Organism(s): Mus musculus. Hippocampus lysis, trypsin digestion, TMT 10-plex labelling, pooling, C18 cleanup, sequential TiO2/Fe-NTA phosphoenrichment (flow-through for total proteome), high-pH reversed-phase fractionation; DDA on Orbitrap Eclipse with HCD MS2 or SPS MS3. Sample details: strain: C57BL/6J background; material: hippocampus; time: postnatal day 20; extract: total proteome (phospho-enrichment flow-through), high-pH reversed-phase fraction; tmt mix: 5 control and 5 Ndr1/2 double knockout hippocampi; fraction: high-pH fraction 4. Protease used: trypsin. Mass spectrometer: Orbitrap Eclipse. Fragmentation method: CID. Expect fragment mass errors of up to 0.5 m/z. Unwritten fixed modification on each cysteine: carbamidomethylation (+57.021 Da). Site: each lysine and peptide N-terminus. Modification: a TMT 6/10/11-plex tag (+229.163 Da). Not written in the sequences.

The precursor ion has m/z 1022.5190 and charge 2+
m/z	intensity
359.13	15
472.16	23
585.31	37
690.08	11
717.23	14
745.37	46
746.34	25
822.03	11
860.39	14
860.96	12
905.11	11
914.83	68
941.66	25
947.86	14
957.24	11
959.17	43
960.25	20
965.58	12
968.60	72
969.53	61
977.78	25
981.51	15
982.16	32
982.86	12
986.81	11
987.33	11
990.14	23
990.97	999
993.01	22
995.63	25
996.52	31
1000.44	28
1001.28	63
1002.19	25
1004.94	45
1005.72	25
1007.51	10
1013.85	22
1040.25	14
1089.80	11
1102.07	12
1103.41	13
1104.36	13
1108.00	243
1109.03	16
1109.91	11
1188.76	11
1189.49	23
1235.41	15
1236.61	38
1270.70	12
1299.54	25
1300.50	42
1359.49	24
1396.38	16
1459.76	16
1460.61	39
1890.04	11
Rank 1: ELLCPVCQEM[Oxidation]YK
Assignment confidence: 90%
Could also be: n/a
Modifications: oxidation on M10 | Monoisotopic mass: 2043.0245 Da | Mass error: -0.5 ppm | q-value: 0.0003 | From protein: Tripartite motif-containing protein 46 (Trim46, Q7TNM2) | Organism: Mus musculus | Neutral mass: 2043.023 Da | Residues the ladder does not order: E1-L2, P5-V6, C7-K12
Peak assignments:
- b(4), 745.37
- b(3), 585.31
- y(8), 1299.54
- b(4) iso1, 746.34
- b(6), 941.66
- b(2), 472.16